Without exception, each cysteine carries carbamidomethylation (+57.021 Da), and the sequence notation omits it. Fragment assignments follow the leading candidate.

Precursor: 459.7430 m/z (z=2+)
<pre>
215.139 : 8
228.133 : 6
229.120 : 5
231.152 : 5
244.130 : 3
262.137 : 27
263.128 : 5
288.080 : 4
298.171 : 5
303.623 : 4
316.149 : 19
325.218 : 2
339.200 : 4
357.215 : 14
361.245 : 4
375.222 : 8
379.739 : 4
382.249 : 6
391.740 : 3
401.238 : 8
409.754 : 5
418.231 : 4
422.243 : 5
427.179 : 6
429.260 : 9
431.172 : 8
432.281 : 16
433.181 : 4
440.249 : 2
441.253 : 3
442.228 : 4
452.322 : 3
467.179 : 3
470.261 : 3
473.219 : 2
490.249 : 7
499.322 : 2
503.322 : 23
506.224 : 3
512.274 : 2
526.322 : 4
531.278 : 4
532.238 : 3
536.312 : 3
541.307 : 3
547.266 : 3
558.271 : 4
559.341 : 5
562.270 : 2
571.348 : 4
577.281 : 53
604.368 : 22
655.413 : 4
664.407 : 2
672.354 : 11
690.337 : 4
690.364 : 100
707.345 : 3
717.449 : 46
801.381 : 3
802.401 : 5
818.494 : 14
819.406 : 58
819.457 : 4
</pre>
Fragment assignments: 229.120 is b2; 244.130 is y2-H2O; 262.137 is y2; 316.149 is int. ISD; 357.215 is y3-H2O; 375.222 is y3; 431.172 is int. SDLD; 473.219 is y4-NH3; 490.249 is y4; 577.281 is y5; 672.354 is y6-H2O; 690.364 is y6; 819.406 is y7
Interpretation: VEISDLDK
How sure: near certain, 99%
Theoretical neutral mass: 917.4706 Da
Precursor mass error: +0.9 ppm
Explained intensity: 51%
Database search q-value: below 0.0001
Residues the ladder does not order: D7-K8

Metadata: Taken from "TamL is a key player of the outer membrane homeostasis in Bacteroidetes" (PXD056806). Derived from Flavobacterium johnsoniae. Sample conditions: medium: CYE medium. The proteins underwent trypsin digestion. Mass spectrometer used: timsTOF Pro.